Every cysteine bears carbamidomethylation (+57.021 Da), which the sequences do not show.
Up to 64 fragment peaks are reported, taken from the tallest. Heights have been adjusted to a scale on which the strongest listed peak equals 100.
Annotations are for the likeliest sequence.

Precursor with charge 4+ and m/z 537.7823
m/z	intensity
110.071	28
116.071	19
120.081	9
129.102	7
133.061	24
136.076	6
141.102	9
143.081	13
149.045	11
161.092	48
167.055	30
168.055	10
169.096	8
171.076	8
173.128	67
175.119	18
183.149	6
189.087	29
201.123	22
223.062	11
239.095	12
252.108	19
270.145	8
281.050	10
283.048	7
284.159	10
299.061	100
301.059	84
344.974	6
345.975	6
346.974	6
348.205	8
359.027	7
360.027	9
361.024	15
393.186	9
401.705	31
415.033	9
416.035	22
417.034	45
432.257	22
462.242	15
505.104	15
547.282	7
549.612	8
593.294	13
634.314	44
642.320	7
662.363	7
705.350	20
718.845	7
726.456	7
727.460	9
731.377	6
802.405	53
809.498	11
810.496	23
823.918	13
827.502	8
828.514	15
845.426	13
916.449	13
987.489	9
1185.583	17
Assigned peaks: 110.071 H immonium | 161.092 a2+ | 171.076 b2-H2O+ | 175.119 y1+ | 189.087 b2+ | 270.145 internal-PTA | 284.159 b3-H2O+ | 348.205 internal-PLH | 401.705 y7++ | 432.257 y3+ | 462.242 internal-PLHN | 547.282 y4+ | 549.612 y15+++ | 593.294 y11++ | 634.314 y5+ | 705.350 y6+ | 718.845 y13++ | 802.405 y7+ | 823.918 y15++ | 916.449 y8+ | 987.489 y9+ | 1185.583 y11+
Sequences that fit:
  TSLSLPLHNPTANPASDKER | 99%
Mods: none | Molecular formula: C91H150N28O32 | Calculated monoisotopic mass: 2147.0971 Da | Error: +1.4 ppm | Matched intensity: 37% | Cleavages seen: 12 of 19 | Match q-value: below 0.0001 | Neutral mass: 2147.100 Da

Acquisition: The peptides result from digestion with trypsin. How were the spectra acquired? On Q Exactive, using HCD.